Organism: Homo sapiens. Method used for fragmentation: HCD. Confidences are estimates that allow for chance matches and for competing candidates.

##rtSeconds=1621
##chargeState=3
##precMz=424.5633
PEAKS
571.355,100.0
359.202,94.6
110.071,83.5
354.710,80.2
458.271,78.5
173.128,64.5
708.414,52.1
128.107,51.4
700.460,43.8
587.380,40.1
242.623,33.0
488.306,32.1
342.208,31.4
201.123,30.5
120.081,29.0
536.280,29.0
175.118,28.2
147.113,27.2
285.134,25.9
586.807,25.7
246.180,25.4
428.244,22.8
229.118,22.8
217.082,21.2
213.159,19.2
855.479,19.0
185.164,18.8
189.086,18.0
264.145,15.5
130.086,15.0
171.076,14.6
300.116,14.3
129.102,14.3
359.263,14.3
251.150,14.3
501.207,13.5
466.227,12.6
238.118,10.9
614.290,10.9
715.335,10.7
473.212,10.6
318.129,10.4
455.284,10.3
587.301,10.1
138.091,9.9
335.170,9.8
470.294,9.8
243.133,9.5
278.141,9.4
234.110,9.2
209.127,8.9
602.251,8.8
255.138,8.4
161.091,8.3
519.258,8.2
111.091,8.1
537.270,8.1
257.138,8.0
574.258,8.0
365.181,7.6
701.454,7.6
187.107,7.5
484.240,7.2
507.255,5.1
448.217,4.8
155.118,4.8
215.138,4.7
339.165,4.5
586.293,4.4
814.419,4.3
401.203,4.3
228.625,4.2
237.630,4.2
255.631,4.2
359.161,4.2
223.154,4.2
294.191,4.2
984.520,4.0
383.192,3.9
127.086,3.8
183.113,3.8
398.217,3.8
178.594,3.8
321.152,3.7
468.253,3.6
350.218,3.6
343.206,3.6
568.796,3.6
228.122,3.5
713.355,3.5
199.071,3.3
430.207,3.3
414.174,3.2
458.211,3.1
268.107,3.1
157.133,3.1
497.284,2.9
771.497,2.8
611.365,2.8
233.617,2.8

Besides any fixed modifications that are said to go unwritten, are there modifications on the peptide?
The answer is no.

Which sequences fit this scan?
VTSEFHLVPSR
Estimated probability: 99%

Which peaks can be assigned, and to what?
| m/z | ion |
|---|---|
| 110.071 | immonium H |
| 120.081 | immonium F |
| 161.091 | int(TS-28) |
| 171.076 | int(TS-18) |
| 173.128 | a2 |
| 175.118 | y1 |
| 183.113 | b2-18 |
| 185.164 | int(LV-28) |
| 189.086 | int(TS) |
| 199.071 | int(SE-18) |
| 201.123 | b2 |
| 213.159 | int(LV) |
| 217.082 | int(SE) |
| 223.154 | int(HL-28) |
| 251.150 | int(HL) |
| 257.138 | int(FH-28) |
| 285.134 | int(FH) |
| 300.116 | int(TSE-18) |
| 318.129 | int(TSE) |
| 350.218 | int(HLV) |
| 354.710 | y6^2 |
| 359.202 | y3 |
| 398.217 | int(FHL) |
| 414.174 | int(EFH) |
| 428.244 | y7^2 |
| 458.271 | y4 |
| 497.284 | int(FHLV) |
| 501.207 | int(SEFH) |
| 536.280 | y9^2 |
| 571.355 | y5 |
| 586.807 | y10^2 |
| 708.414 | y6 |
| 855.479 | y7 |
| 984.520 | y8 |

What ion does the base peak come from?
m/z 571.355 is assigned as y5, that is, the last 5 residues (LVPSR), charge 1+.

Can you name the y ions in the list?
y1, y3, y4, y5, y6, y7, y8, y9 and y10.

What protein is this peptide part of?
Nectin-4 (NECTIN4, Q96NY8), residues 204 to 214.